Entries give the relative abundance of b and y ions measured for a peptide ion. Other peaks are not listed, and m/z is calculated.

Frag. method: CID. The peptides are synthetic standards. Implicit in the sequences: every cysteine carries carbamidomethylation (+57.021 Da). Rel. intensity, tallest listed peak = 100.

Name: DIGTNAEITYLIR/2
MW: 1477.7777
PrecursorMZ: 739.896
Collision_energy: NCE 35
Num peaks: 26
229.118 8 b2
286.140 5 b3
288.203 21 y2
387.187 17 b4
401.287 34 y3
454.266 1 y7++
501.230 11 b5
546.806 3 y9++
564.350 61 y4
572.267 32 b6
597.330 12 y10++
625.841 47 y11++
665.398 100 y5
682.383 4 y12++
701.310 29 b7
778.482 73 y6
814.394 33 b8
907.525 97 y7
915.442 23 b9
978.562 49 y8
1078.505 15 b10
1092.605 57 y9
1191.589 15 b11
1193.652 10 y10
1250.674 44 y11
1304.673 19 b12

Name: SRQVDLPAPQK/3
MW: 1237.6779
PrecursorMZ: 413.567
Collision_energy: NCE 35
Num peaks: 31
138.089 1 y2++
147.113 2 y1
186.603 1 b3++
186.616 1 y3++
222.134 1 y4++
236.137 1 b4++
244.140 1 b2
270.661 57 y5++
275.171 1 y2
293.651 7 b5++
327.203 10 y6++
350.193 100 b6++
372.199 10 b3
372.224 10 y3
384.716 4 y7++
398.719 7 b7++
434.238 7 b8++
434.250 7 y8++
443.261 9 y4
471.267 2 b4
482.764 1 b9++
540.314 69 y5
546.793 6 b10++
576.330 1 y10++
586.294 11 b5
653.398 4 y6
699.378 28 b6
768.425 1 y7
796.431 1 b7
867.468 1 b8
867.493 1 y8

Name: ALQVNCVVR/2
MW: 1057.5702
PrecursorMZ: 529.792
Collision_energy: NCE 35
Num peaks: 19
175.119 12 y1
185.128 8 b2
267.147 1 y4++
274.187 15 y2
313.187 27 b3
324.168 2 y5++
373.256 9 y3
412.255 17 b4
437.732 100 y7++
494.274 9 y8++
526.298 1 b5
533.286 1 y4
647.329 59 y5
686.329 4 b6
746.398 67 y6
785.397 8 b7
874.456 30 y7
884.466 13 b8
987.540 1 y8

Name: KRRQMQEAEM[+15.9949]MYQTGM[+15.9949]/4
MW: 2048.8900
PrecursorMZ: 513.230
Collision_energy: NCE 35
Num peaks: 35
147.773 1 b3+++
166.053 10 y1
221.156 1 b3++
223.075 4 y2
234.139 1 b5+++
285.185 1 b4++
285.203 1 b2
324.122 6 y3
343.519 1 b8+++
386.533 5 b9+++
414.735 10 b6++
435.545 100 b10+++
441.304 1 b3
452.181 20 y4
479.225 15 b11+++
479.256 15 b7++
514.775 1 b8++
533.579 56 b12+++
569.363 1 b4
576.266 21 b13+++
579.296 17 b9++
615.244 23 y5
652.814 47 b10++
700.404 1 b5
718.334 38 b11++
746.285 13 y6
799.865 4 b12++
828.462 1 b6
863.895 1 b13++
883.354 1 y14++
893.320 1 y7
914.419 1 b14++
957.505 1 b7
961.405 1 y15++
1022.363 1 y8

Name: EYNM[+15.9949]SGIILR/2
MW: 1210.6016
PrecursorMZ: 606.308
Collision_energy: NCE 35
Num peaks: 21
175.119 7 y1
286.200 1 y5++
288.203 50 y2
293.113 8 b2
401.287 100 y3
403.234 3 y7++
407.156 2 b3
460.255 24 y8++
514.371 11 y4
541.787 5 y9++
554.192 7 b4
571.393 34 y5
641.224 3 b5
658.425 46 y6
698.245 1 b6
805.460 11 y7
811.329 6 b7
919.503 37 y8
924.413 5 b8
1037.497 5 b9
1082.566 1 y9

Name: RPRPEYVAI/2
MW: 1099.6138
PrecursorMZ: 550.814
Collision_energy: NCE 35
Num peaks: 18
203.139 8 y2
254.161 20 b2
302.207 1 y3
318.682 42 b5++
400.214 19 b6++
410.262 11 b3
424.237 1 y7++
449.748 49 b7++
485.267 100 b8++
507.315 4 b4
594.313 1 y5
636.358 6 b5
691.366 10 y6
799.421 2 b6
847.467 16 y7
898.489 4 b7
944.520 22 y8
969.526 1 b8

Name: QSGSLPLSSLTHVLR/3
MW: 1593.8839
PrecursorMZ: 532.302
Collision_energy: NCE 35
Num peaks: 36
175.119 7 y1
194.139 1 y3++
216.098 5 b2
262.669 17 y4++
273.119 2 b3
288.203 18 y2
313.193 21 y5++
360.151 2 b4
369.735 11 y6++
387.271 25 y3
413.251 36 y7++
456.767 83 y8++
473.235 3 b5
513.309 21 y9++
524.330 54 y4
570.288 1 b6
604.817 1 b12++
618.377 55 y11++
625.378 100 y5
654.351 1 b13++
661.893 18 y12++
683.372 3 b7
690.404 67 y13++
710.893 2 b14++
733.920 12 y14++
738.462 18 y6
770.404 1 b8
825.494 21 y7
857.436 1 b9
912.526 31 y8
970.520 1 b10
1025.610 3 y9
1071.568 1 b11
1122.663 2 y10
1208.627 1 b12
1235.747 1 y11

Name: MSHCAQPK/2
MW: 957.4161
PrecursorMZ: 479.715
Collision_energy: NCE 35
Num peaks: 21
147.113 2 y1
219.080 2 b2
222.134 1 y4++
244.166 13 y2
258.588 1 b4++
294.107 1 b5++
302.150 1 y5++
356.139 5 b3
358.136 3 b6++
370.679 100 y6++
372.224 5 y3
406.663 6 b7++
414.195 21 y7++
443.261 9 y4
516.169 3 b4
587.206 3 b5
603.292 18 y5
715.265 17 b6
740.351 7 y6
812.318 9 b7
827.383 5 y7

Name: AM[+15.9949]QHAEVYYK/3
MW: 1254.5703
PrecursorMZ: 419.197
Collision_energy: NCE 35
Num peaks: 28
147.113 3 y1
219.080 11 b2
237.123 3 y3++
242.602 9 b4++
278.121 8 b5++
286.658 2 y4++
310.176 13 y2
342.642 12 b6++
347.138 2 b3
351.179 1 y5++
386.697 14 y6++
392.176 26 b7++
455.227 14 y7++
473.239 24 y3
473.708 24 b8++
484.197 15 b4
519.256 31 y8++
555.234 5 b5
555.240 5 b9++
572.308 27 y4
592.774 100 y9++
684.277 5 b6
701.350 14 y5
772.388 11 y6
783.345 3 b7
909.446 1 y7
946.409 6 b8
1037.505 1 y8

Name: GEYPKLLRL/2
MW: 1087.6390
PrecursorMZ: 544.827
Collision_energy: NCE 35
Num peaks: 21
187.071 4 b2
288.145 5 b5++
288.203 5 y2
321.737 12 y5++
344.687 1 b6++
350.135 4 b3
370.263 54 y6++
401.229 13 b7++
401.287 13 y3
447.187 1 b4
451.795 100 y7++
479.279 46 b8++
514.371 29 y4
516.316 2 y8++
575.282 1 b5
642.466 17 y5
688.366 3 b6
739.519 85 y6
801.451 2 b7
902.582 6 y7
957.552 1 b8

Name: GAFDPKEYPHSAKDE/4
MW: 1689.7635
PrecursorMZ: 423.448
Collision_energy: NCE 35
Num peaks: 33
129.066 2 b2
148.060 1 y1
229.442 1 y6+++
263.087 7 y2
275.129 1 y5++
276.134 2 b3
308.658 1 b6++
316.147 1 y8+++
343.659 1 y6++
359.161 1 y9+++
373.179 1 b7++
381.514 1 b10+++
391.161 22 b4
391.182 22 y3
392.185 5 y7++
401.860 1 y10+++
434.203 100 b12+++
434.210 100 y11+++
462.219 1 y4
472.553 1 y12+++
473.717 1 y8++
476.902 1 b13+++
488.214 1 b5
503.237 1 b9++
521.576 69 y13+++
538.238 1 y9++
549.251 1 y5
602.286 1 y10++
615.283 1 b11++
650.801 1 b12++
650.812 1 y11++
686.310 1 y6
783.363 1 y7